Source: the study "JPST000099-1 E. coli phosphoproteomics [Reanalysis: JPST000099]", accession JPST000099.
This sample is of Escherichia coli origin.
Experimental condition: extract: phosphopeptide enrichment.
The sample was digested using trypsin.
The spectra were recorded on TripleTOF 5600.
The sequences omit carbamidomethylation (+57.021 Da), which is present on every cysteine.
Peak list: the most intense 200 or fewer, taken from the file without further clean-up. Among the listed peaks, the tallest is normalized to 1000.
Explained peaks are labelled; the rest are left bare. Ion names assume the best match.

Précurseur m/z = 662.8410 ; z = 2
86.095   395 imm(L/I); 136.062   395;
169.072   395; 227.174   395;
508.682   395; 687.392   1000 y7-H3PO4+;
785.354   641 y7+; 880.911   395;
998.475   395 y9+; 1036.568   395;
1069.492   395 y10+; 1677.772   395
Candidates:
#1 IAAANVPAFVS(+79.97)GK [0.90]
Mods: phosphorylation on S11
Precursor error: +6.5 ppm